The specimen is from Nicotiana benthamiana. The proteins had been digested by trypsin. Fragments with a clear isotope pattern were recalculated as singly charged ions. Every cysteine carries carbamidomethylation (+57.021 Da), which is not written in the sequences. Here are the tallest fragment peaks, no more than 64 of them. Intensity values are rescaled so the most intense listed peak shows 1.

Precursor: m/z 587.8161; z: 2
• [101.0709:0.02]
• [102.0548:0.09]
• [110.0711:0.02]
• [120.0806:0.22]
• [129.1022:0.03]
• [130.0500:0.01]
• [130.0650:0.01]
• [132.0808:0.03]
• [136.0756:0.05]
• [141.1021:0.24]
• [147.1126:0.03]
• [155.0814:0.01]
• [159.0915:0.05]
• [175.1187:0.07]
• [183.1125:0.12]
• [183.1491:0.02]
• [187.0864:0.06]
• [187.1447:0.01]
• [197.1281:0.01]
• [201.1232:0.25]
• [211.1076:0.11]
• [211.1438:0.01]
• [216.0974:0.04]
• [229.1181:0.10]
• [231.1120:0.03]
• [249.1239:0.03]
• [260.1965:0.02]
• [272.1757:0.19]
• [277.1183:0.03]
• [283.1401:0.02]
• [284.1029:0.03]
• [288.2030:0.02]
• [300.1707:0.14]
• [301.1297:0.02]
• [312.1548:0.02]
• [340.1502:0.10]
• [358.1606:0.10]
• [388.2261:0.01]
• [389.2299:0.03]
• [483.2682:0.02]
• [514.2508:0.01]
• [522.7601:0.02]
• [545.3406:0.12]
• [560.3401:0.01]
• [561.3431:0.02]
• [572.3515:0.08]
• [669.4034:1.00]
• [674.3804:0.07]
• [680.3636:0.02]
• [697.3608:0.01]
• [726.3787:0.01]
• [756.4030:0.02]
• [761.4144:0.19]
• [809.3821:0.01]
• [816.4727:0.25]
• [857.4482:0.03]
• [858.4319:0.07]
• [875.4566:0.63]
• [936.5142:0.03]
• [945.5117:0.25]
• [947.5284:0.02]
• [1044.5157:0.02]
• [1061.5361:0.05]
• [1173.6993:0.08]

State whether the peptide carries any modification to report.
The answer is no.

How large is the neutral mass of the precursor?
From (m/z − 1.00728) × 2 we get 1173.618 Da.

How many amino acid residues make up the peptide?
The peptide is 10 residues long.

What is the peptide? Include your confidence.
LWNSEGSLLR, high

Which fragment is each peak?
102.05 → immonium E
159.09 → immonium W
175.12 → y1
272.18 → a2
288.20 → y2
300.17 → b2
522.76 → y9-NH3^2
545.34 → y5
674.38 → y6
761.41 → y7
857.45 → y8-H2O
858.43 → y8-NH3
875.46 → y8
1044.52 → y9-NH3
1061.54 → y9

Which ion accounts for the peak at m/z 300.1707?
It is b2 at m/z 300.1707: the first 2 residues (LW), charge 1+.

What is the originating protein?
U4/U6 small nuclear ribonucleoprotein PRP4-like protein (LOC104233160, A0A1U7XEB7, Nicotiana sylvestris), residues 351 to 360 (shared; other genes: 1).

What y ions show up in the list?
y1, y2, y5, y6, y7, y8 and y9.

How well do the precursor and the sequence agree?
With a calculated m/z of 587.8144, the error comes to +2.9 ppm.